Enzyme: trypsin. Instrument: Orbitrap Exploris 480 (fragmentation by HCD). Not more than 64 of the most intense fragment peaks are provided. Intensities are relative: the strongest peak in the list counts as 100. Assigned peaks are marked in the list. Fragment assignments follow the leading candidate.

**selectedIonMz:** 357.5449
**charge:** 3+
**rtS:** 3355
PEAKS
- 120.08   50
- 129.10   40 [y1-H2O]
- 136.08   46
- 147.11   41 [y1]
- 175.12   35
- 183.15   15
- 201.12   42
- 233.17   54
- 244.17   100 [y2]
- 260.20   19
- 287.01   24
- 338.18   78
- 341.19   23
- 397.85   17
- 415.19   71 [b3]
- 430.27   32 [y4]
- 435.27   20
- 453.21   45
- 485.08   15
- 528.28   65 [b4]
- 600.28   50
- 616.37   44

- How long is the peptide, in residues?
  Peptide length = 9 residues.

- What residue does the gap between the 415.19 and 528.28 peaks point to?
  Measured gap 113.09 versus residue mass 113.08: a match to leucine or isoleucine (L/I).

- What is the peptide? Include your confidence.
  1. REELLSVPK, probability 99%

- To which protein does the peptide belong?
  Interferon-induced very large GTPase 1 (Gvin1, Q80SU7), residues 207 to 215 (other genes whose proteins hold it: 2).

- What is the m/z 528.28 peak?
  The peak at m/z 528.28 is b4: the first 4 residues (REEL), charge 1+.